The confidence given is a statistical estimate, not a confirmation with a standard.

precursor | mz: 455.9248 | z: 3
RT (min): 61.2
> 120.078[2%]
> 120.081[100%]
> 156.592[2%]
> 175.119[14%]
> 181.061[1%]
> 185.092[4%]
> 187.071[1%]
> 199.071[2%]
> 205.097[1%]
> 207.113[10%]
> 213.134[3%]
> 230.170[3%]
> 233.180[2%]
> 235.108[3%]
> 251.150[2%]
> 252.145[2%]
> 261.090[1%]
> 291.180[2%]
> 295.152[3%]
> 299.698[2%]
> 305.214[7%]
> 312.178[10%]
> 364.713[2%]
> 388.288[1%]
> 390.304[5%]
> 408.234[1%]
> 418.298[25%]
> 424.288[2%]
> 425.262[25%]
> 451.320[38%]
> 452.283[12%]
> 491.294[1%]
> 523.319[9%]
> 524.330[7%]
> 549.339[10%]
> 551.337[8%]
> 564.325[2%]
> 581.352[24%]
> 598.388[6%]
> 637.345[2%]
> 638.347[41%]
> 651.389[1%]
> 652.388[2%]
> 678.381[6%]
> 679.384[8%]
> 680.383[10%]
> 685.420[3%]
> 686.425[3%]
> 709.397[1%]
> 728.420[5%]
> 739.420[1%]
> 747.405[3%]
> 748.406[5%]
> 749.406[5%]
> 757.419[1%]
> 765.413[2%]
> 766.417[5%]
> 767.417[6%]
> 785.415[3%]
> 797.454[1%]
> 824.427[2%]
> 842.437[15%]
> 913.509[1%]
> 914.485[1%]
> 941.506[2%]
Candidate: (tmtpro)-FADFGVLHR
Certainty: firm
Runners-up: none in contention
Elemental formula: C58[13C]7H97N15[15N]2O15 | Precursor error: +0.0 ppm | Intensity explained: 61% | Protein match: Threonine--tRNA ligase 2, cytoplasmic (Tars3, Q8BLY2) | Position in protein: 501-509 | Protein's organism: Mus musculus | Measured neutral mass: 1364.753 Da | Order not fixed by the main ion series: none
Peak annotations:
- immonium F, 120.081
- b3+, 638.347
- y3+, 425.262
- y5+, 581.352
- b5+, 842.437
- y1+, 175.119
- b1+, 452.283
- y2+, 312.178
- b2+, 523.319
- y4+, 524.330
- intact tag, 305.214
- y6+, 728.420
- y3++, 213.134
- b4+, 785.415
- y2-NH3+, 295.152
- y5++, 291.180
- b6+, 941.506
- b5-H2O+, 824.427
- a1+, 424.288
- int(LH), 251.150
- y2++, 156.592
- y6++, 364.713
- y5-NH3+, 564.325
- int(AD), 187.071
- y3-NH3+, 408.234
- y8+, 914.485
- int(FG), 205.097
- a4+, 757.419
- a6+, 913.509

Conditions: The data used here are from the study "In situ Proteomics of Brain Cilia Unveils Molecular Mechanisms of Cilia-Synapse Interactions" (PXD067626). Species: Mus musculus. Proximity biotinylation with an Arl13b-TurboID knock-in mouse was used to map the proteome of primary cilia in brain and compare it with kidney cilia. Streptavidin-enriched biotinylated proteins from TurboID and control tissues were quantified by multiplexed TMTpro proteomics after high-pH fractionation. Sample details: extract: streptavidin-enriched biotinylated proteins; fraction: fraction 9. The sample was digested using trypsin. Fragmentation was done with HCD.